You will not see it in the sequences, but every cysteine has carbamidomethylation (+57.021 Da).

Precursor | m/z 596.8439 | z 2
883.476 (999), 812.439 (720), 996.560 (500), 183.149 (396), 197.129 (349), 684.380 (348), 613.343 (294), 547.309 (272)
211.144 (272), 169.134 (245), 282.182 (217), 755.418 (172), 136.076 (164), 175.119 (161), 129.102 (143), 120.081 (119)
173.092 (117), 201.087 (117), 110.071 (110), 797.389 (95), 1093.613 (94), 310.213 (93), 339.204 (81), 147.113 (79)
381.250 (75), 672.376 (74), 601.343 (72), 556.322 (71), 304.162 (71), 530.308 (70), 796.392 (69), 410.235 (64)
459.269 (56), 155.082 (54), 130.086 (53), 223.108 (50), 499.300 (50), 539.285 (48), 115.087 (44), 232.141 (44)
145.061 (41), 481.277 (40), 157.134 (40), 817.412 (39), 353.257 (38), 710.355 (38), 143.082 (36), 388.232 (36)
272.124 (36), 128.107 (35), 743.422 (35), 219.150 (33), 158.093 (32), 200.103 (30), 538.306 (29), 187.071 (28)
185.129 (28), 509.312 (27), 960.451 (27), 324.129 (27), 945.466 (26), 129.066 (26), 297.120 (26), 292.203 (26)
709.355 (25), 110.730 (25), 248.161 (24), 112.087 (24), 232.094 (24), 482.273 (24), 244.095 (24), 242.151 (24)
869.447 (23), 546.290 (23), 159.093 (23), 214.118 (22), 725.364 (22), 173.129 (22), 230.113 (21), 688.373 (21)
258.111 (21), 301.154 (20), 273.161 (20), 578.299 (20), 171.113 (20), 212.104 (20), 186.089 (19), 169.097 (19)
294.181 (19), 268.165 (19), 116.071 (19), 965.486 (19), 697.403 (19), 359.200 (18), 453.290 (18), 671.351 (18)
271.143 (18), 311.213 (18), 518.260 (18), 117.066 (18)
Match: VPLAGAAGGPGIGR
Probability correct: 99%
Runners-up: none found
Modified residues: none
Molecular formula: C52H89N17O15
Matched intensity: 70%
Bonds covered: 11 of 13
Protein's organism: Homo sapiens
Neutral mass: 1191.673 Da
Assigned peaks: {"175.119": "y1", "232.141": "y2", "499.300": "y5", "556.322": "y6", "613.343": "y7", "684.380": "y8", "755.418": "y9", "812.439": "y10", "883.476": "y11", "996.560": "y12", "1093.613": "y13", "547.309": "y13(2+)", "197.129": "b2", "310.213": "b3", "381.250": "b4", "509.312": "b6", "158.093": "y1-NH3", "482.273": "y5-NH3", "292.203": "b3-H2O", "169.134": "a2", "353.257": "a4", "115.087": "int AA-CO", "129.066": "int AG", "143.082": "int AA", "155.082": "int GP", "157.134": "int LA-CO", "171.113": "int GI", "183.149": "int PL-CO", "185.129": "int LA", "186.089": "int AGG", "200.103": "int AGA", "211.144": "int PL", "212.104": "int GGP", "242.151": "int LAG", "268.165": "int PGI", "282.182": "int PLA", "339.204": "int PLAG", "481.277": "int PLAGAA", "112.087": "imm. R-NH3"}

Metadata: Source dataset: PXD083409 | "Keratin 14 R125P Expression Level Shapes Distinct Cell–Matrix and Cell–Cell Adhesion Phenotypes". Taxon: Homo sapiens. The study asks how the expression level of the dominant keratin 14 R125P mutation, which causes epidermolysis bullosa simplex, reshapes the adhesome and matrisome. Integrin adhesion complexes were isolated from isogenic human keratinocyte lines expressing defined ratios of wild-type and mutant K14 and quantified by label-free spectral-count proteomics. Experimental condition: material: integrin adhesion complexes from keratinocytes; time: 72 h culture; extract: DTBP-crosslinked integrin adhesion complex isolation, in-gel trypsin digestion. The enzyme used for digestion was trypsin. Source instrument: Q Exactive HF.